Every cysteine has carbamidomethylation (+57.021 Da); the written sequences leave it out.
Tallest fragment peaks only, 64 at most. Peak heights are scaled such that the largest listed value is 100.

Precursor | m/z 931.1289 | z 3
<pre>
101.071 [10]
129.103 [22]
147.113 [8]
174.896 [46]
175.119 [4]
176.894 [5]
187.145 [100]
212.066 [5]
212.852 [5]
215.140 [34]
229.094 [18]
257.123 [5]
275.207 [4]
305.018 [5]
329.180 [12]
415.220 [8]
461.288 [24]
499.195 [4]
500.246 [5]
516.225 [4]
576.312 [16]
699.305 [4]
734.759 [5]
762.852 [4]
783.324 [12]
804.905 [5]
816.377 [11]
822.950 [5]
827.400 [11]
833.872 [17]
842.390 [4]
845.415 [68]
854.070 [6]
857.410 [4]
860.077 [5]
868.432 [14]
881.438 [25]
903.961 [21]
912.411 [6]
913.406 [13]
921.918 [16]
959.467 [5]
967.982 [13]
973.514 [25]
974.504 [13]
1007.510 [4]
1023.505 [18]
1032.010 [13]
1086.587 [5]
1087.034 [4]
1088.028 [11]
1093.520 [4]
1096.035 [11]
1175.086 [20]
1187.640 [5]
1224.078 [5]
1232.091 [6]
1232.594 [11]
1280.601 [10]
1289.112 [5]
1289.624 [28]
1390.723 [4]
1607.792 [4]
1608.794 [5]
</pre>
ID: TINNGTQQQAQSMTTTIKPGDDWKK
How sure: high, 99%
Mods: none
Formula: C117H191N35O42S
Precursor mass error: +1.5 ppm
Explained intensity: 65%
Bond coverage: 18 of 24
Protein's organism: Homo sapiens
Measured neutral mass: 2790.365 Da
Residues whose order the peaks leave open: T1-I2, S12-T15, P19-D21
Fragment ions: imm. Q at 101.071 | y1-H2O at 129.103 | y1 at 147.113 | a2 at 187.145 | b2 at 215.140 | int. NN at 229.094 | int. QQ at 257.123 | y2 at 275.207 | b3 at 329.180 | y3 at 461.288 | b5 at 500.246 | y4 at 576.312 | int. PGDDWK at 699.305 | y7-H2O at 827.400 | y7 at 845.415 | b8 at 857.410 | y15++ at 868.432 | y16++ at 903.961 | y17-NH3++ at 959.467 | y17++ at 967.982 | y8 at 973.514 | y18-NH3++ at 1023.505 | y18++ at 1032.010 | y9 at 1086.587 | y19-H2O++ at 1087.034 | y19++ at 1096.035 | y21++ at 1175.086 | y10 at 1187.640 | y22++ at 1232.091 | y22++ M+1 at 1232.594 | y23-NH3++ at 1280.601 | y23++ at 1289.112 | y14 at 1607.792 | y14 M+1 at 1608.794

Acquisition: Origin (species): Homo sapiens. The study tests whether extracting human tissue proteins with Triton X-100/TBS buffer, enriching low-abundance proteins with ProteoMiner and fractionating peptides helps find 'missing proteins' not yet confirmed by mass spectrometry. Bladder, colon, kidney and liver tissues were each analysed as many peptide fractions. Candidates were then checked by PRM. Sample conditions: material: bladder tissue; method: LC-MS/MS, Q Exactive HF. Frag. method: HCD.